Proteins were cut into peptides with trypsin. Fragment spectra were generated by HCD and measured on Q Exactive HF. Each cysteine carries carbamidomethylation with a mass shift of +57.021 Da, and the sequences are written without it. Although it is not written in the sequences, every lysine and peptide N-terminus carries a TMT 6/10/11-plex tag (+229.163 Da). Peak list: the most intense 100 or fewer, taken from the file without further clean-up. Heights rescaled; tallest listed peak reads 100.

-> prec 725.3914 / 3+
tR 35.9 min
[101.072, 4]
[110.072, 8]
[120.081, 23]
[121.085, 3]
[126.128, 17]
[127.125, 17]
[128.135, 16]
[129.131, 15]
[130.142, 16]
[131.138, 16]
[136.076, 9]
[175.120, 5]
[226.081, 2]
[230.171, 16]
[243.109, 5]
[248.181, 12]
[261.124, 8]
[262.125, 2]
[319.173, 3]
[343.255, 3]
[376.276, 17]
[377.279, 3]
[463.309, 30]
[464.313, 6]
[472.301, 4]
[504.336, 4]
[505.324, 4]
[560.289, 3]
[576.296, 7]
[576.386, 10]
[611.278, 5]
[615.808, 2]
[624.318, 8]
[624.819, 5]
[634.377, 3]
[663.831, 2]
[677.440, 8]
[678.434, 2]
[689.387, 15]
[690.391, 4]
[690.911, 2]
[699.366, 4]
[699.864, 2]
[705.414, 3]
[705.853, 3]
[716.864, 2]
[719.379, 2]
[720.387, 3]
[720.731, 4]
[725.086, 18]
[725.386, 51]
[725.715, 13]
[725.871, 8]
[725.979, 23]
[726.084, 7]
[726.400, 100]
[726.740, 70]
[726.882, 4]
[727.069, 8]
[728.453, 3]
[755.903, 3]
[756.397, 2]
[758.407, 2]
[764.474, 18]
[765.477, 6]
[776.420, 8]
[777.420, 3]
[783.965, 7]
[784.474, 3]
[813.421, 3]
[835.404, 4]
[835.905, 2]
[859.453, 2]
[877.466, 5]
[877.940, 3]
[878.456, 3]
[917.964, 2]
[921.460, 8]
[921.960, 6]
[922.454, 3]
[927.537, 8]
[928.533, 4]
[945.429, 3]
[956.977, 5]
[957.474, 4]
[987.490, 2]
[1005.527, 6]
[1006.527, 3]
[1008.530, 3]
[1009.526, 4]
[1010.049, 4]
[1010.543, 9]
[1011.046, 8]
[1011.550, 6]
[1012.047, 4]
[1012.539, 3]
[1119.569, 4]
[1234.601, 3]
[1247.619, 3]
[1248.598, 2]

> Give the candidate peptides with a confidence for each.
QSMLSTQNQYSTLSK 99%

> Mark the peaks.
725.39 → precursor^3
463.31 → y2
764.47 → y5
126.13 → tag reporter
127.13 → tag reporter
376.28 → y1
131.14 → tag reporter
130.14 → tag reporter
230.17 → intact tag
128.14 → tag reporter
129.13 → tag reporter
689.39 → b4
725.72 → precursor^3 M+1
576.39 → y3
136.08 → imm. Y
677.44 → y4
927.54 → y6
776.42 → b5
576.30 → b3
1005.53 → b7
765.48 → y5 M+1
464.31 → y2 M+1
877.47 → b6
101.07 → imm. Q
690.39 → b4 M+1
928.53 → y6 M+1
1119.57 → b8
777.42 → b5 M+1
377.28 → y1 M+1
1006.53 → b7 M+1
1247.62 → b9
719.38 → precursor-H2O^3
758.41 → b5-H2O
859.45 → b6-H2O

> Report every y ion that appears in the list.
y1, y2, y3, y4, y5 and y6.

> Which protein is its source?
Serine/threonine-protein kinase N2 (Pkn2, O08874), residues 310 to 324.

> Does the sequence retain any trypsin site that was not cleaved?
No missed sites.